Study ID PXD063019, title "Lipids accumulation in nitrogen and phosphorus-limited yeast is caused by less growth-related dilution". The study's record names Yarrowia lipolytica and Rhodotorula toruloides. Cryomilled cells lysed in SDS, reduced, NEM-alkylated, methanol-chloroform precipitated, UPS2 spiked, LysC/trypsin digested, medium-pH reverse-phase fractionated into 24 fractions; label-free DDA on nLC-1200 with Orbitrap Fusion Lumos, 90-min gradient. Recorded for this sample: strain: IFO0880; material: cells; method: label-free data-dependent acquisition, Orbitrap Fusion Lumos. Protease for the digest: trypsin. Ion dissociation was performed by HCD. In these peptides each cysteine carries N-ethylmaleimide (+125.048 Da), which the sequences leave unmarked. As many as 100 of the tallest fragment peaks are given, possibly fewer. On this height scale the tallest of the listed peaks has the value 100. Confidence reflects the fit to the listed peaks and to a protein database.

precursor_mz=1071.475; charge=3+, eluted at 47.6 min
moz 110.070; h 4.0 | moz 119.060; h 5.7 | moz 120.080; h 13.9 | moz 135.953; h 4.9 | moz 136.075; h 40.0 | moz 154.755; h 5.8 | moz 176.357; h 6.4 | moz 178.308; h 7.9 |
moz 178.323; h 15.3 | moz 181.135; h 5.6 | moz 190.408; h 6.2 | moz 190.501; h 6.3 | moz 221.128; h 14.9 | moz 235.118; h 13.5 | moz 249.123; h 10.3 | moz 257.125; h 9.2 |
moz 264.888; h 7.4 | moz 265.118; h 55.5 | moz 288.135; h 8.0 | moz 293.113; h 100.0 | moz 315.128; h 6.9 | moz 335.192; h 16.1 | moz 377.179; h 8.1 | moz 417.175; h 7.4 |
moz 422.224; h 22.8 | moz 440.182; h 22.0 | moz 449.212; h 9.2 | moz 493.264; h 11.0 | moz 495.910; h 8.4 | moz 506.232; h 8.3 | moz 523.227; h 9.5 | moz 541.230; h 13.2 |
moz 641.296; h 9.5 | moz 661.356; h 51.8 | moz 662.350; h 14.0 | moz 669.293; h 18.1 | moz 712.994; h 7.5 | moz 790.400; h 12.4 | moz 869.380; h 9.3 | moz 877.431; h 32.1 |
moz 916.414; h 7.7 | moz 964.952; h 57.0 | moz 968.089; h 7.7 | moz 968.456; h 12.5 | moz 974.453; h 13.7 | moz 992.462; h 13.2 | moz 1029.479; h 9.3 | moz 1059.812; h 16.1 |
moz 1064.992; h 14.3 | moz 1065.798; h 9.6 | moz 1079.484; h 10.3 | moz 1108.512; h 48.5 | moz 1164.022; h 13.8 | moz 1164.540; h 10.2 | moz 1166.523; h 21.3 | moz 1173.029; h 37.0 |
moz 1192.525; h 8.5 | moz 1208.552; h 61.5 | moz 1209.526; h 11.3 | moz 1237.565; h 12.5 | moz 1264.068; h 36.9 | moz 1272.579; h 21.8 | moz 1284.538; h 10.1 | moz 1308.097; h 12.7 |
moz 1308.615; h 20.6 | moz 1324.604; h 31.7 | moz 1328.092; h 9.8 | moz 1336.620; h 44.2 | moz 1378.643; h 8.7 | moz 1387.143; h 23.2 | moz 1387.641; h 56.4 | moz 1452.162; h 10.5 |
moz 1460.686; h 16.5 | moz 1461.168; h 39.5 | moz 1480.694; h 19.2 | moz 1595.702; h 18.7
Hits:
- YEFTGAQAESAEPHVN[Deamidated]GVSASSDSEPAASTSK | 98%
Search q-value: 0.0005 | Observed mass: 3211.403 Da | Stretches of unproven order: Y1-E2, H14-V15, G17-V18, P26-A27, T30-K32
Fragment assignments: y3 +TSK (335.192), y4 +S (422.224), y5 +A (493.264), y7 +PA (661.356), y8 +E (790.400), y9 +S (877.431), y10 +D (992.462), y11 +S (1079.484), y12 +S (1166.523), y13 +A (1237.565), y14 +S (1324.604), y16 +GV (1480.694), y17 +N[Deamidated] (1595.702), y19^2+ +HV (916.414), y20^2+ +P (964.952), y21^2+ +E (1029.479), y22^2+ +A (1064.992), y23^2+ +S (1108.512), y24^2+ +E (1173.029), y25^2+ +A (1208.552), y26^2+ +Q (1272.579), y27^2+ +A (1308.097), y28^2+ +G (1336.620), y29^2+ +T (1387.143), y30^2+ +F (1460.686), b2 +YE (293.113), b3 +F (440.182), b4 +T (541.230), b6 +GA (669.293), b12 (1284.538), y10-H2O (974.453), y24-H2O^2+ (1164.022), y24-NH3^2+ (1164.540), y26-NH3^2+ (1264.068), y28-NH3^2+ (1328.092), y29-NH3^2+ (1378.643), y30-NH3^2+ (1452.162), b4-H2O (523.227), a2 (265.118), a6 (641.296), precursor-NH3^3+ (1065.798), int FT-CO (221.128), int FT (249.123), int GAQ (257.125), H immonium (110.070), F immonium (120.080), Y immonium (136.075), y29^2+ isotope (1387.641)